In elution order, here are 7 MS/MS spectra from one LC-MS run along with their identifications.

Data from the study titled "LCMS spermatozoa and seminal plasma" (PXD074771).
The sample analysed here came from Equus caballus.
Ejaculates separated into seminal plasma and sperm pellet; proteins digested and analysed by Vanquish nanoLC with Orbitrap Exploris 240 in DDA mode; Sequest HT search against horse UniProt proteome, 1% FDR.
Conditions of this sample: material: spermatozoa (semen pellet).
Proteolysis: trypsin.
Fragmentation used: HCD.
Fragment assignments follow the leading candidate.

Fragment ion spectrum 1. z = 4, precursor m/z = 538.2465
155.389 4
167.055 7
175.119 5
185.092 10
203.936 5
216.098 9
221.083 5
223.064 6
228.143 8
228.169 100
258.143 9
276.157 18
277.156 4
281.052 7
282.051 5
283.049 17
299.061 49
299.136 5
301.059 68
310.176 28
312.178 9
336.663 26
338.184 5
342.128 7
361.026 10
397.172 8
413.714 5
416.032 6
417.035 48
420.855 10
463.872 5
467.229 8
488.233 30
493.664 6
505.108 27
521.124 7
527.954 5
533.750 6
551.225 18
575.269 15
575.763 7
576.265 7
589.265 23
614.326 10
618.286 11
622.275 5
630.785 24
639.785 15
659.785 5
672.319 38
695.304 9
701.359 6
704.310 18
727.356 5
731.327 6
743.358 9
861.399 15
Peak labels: y2 (276.157), y4 (488.233), y5 (575.269), y6 (672.319), y6^2 (336.663), y7 (743.358), b3 (338.184), b4 (467.229), b11^2 (589.265), b12^2 (639.785), b13^2 (704.310), y2-18 (258.143), b12-18^2 (630.785), b13-18^2 (695.304), b14-17^2 (731.327), precursor-18^4 (533.750), internal-PDE (342.128), internal-PSPD (397.172)
Peptide matches:
1. VTHETSAHEGQTEAPSPDEK 90%
PTMs: none

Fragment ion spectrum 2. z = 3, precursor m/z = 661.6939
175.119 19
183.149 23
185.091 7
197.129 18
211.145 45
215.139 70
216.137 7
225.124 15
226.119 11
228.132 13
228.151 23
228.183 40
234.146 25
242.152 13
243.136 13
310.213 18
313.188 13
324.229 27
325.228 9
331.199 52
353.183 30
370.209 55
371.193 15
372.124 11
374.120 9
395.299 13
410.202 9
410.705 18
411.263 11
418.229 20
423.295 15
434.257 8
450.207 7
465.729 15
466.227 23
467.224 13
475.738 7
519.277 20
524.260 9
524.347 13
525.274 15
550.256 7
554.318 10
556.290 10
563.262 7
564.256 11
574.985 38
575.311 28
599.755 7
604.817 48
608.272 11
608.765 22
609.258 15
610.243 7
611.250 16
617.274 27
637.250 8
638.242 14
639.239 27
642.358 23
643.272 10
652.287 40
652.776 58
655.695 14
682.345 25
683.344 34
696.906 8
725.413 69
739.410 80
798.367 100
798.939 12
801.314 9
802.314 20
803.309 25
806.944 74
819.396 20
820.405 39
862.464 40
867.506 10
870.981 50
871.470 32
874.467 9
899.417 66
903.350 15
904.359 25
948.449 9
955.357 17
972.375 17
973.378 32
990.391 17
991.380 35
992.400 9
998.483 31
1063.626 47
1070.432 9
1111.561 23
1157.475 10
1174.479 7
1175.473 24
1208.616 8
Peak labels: y1 (175.119), y5 (642.358), y6 (739.410), y6^2 (370.209), y7 (867.506), y7^2 (434.257), y9 (1063.626), y12^2 (696.906), y13^2 (725.413), y14^2 (806.944), y15^2 (870.981), b2 (243.136), b3 (371.193), y15-17^2 (862.464), b2-18 (225.124), b3-18 (353.183), a2 (215.139), precursor-18^3 (655.695)
Peptide matches:
1. EIQYGSNKPVKPPLQER 99%
PTMs: none
Organism: Equus caballus

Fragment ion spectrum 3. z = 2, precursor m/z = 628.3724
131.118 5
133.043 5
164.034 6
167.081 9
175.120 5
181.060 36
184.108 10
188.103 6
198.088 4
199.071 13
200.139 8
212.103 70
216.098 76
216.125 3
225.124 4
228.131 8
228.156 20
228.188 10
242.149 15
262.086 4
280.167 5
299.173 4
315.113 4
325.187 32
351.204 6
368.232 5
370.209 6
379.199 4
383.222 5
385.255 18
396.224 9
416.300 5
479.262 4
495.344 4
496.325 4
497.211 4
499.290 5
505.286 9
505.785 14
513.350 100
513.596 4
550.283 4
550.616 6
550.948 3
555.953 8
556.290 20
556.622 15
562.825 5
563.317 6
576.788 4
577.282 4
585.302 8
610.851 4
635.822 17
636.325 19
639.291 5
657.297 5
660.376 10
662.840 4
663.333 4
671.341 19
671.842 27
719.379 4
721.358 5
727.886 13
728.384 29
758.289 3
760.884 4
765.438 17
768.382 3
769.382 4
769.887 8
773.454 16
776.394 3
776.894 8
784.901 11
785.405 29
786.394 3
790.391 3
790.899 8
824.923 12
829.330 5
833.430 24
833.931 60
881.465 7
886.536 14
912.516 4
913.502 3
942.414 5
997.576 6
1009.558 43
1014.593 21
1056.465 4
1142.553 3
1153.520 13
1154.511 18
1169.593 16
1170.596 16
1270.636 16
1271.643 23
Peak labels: y1 (175.120), y6 (773.454), y7 (886.536), y8 (1014.593), b2 (242.149), b3 (370.209), y4-17 (499.290), y8-17 (997.576), y9-18^2 (562.825), y9-17^2 (563.317), b2-17 (225.124)
Peptide matches:
1. IQQIEKDILR 90%
PTMs: none
Organism: Equus caballus
Probably co-isolated: SQPNLATC(+57.02)PFHDPLRK [z=3] - b2 (216.098), y3 (416.300), y4 (513.350), y6 (765.438), y8 (1009.558), y9 (1169.593), y10 (1270.636)

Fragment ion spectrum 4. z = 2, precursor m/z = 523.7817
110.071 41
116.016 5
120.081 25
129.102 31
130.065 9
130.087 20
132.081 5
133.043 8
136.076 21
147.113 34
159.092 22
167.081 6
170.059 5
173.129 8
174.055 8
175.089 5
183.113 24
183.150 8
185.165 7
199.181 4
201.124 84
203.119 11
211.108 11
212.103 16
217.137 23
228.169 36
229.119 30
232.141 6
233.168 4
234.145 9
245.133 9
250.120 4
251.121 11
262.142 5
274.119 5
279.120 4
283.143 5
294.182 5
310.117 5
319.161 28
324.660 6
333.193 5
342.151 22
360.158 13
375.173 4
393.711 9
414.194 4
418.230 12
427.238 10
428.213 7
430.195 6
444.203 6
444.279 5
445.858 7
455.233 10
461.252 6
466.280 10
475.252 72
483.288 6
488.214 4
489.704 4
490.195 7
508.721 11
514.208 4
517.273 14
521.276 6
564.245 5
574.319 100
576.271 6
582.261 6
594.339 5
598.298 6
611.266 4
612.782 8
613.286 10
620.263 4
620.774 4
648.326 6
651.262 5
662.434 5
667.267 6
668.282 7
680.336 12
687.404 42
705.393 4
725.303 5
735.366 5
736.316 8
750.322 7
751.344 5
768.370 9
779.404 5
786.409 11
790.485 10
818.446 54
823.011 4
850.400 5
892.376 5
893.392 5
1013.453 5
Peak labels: y1 (147.113), y2 (262.142), y3 (319.161), y4 (418.230), y5 (475.252), y6 (574.319), y7 (687.404), y8 (818.446), b2 (229.119), b3 (360.158), y1-18 (129.102), y1-17 (130.087), b2-18 (211.108), b3-18 (342.151), b4-18 (455.233), a2 (201.124), internal-MI-28 (217.137), internal-MI (245.133)
Peptide matches:
1. EVMIVGVGDK 99%
PTMs: none
Probably co-isolated: GDHGFHVHEFGDNTQGC(+57.02)TTAGAHFNPLSK [z=6] - y2 (234.145), b3 (310.117), y4 (444.279), b5 (514.208), b6 (651.262), y6 (705.393)

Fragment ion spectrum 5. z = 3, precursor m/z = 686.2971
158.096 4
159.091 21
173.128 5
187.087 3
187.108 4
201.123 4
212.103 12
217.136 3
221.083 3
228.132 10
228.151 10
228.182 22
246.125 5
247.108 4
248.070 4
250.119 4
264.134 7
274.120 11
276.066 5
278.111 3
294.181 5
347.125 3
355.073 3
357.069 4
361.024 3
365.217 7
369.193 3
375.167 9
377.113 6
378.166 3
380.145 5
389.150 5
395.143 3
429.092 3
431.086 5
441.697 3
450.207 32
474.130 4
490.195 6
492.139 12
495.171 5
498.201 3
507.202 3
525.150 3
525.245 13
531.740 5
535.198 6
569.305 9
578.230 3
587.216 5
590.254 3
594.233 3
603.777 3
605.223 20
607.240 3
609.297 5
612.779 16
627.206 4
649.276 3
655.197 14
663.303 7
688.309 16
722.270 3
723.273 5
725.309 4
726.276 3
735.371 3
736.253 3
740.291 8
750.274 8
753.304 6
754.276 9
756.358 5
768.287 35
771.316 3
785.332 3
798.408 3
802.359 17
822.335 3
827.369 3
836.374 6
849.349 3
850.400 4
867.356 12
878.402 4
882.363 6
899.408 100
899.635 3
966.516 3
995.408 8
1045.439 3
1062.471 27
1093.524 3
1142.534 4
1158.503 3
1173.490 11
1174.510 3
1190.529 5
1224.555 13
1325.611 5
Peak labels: y2 (294.181), y3 (365.217), y4 (525.245), y5 (688.309), y6 (802.359), y7 (899.408), y7^2 (450.207), y8 (1062.471), y8^2 (531.740), y9 (1190.529), b2 (274.120), b3 (389.150), b4 (490.195), b5 (605.223), b6 (768.287), b7 (867.356), b8 (995.408), y6-17 (785.332), y7-17^2 (441.697), y8-17 (1045.439), y9-17 (1173.490), b5-18 (587.216), b6-18 (750.274), b7-18 (849.349), a2 (246.125), a6 (740.291), internal-PN (212.103), internal-VQ (228.132), internal-C(+57.02)D-28 (248.070), internal-NY-28 (250.119), internal-C(+57.02)D (276.066), internal-NY (278.111), internal-YPN (375.167), internal-C(+57.02)DT (377.113), internal-DYV (378.166), internal-TDY (380.145), internal-C(+57.02)DTD (492.139), internal-DTDY (495.171), internal-PNYC(+57.02) (535.198), internal-PNYC(+57.02)AF (753.304)
Peptide matches:
1. IC(+57.02)DTDYVQYPNYC(+57.02)AFK 99%
PTMs: carbamidomethylation on C2 and carbamidomethylation on C13
Organism: Equus caballus

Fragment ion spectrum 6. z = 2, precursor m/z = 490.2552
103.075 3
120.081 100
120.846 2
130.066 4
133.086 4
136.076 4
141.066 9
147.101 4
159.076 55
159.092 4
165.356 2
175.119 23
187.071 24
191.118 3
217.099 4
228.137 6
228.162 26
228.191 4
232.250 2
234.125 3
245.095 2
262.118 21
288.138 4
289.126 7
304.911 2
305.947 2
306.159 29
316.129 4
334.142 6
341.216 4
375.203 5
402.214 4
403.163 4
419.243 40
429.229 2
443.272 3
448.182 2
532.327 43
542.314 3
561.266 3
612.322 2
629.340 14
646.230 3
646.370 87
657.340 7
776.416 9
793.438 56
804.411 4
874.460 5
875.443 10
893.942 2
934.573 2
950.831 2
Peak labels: y1 (175.119), y2 (306.159), y3 (419.243), y4 (532.327), y5 (646.370), y6 (793.438), b2 (187.071), b3 (334.142), b4 (448.182), b5 (561.266), y3-17 (402.214), y5-17 (629.340), y6-17 (776.416), b3-18 (316.129), a2 (159.076), internal-FN-28 (234.125), internal-FN (262.118), internal-NLL (341.216), internal-FNL (375.203), immonium F (120.081)
Peptide matches:
1. DAFNLLMR 99%
PTMs: none
Organism: Equus caballus

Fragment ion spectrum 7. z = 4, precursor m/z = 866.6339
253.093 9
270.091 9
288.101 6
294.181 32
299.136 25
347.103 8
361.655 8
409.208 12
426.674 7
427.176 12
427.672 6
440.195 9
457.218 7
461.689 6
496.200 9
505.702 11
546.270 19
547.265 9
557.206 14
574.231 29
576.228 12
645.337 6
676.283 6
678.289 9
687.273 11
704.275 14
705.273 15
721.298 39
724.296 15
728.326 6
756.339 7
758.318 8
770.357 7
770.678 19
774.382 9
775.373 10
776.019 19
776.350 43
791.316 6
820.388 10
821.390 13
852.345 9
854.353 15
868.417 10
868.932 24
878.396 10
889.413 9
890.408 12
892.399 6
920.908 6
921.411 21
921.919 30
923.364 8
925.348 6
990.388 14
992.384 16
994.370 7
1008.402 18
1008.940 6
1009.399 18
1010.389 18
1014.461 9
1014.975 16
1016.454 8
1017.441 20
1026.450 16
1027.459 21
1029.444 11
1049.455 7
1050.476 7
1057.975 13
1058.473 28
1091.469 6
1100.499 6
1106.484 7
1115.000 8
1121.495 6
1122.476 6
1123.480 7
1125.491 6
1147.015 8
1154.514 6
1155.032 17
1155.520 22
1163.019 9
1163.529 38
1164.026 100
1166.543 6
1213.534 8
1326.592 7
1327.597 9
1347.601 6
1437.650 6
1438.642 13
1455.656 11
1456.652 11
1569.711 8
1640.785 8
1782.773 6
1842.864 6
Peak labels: y2 (294.181), y3 (409.208), y4 (546.270), y5 (645.337), y6 (774.382), y7 (889.413), y8 (1026.450), y10 (1326.592), y15^2 (920.908), y19^2 (1163.019), b3 (347.103), b5 (574.231), b6 (721.298), b7 (852.345), b28^3 (1106.484), y12-18^2 (775.373), y19-17^2 (1154.514), b5-17 (557.206), b6-17 (704.275), b9-18 (1008.402), b10-18 (1121.495), b10-17 (1122.476), internal-PNS (299.136), internal-PNSWSD (687.273), b9-18 M+1 (1009.399), b10-17 M+1 (1123.480), y10 M+1 (1327.597)
Peptide matches:
1. C(+57.02)GENLFMSSIPNSWSDAIQNWHDEVHDFK 99%
PTMs: carbamidomethylation on C1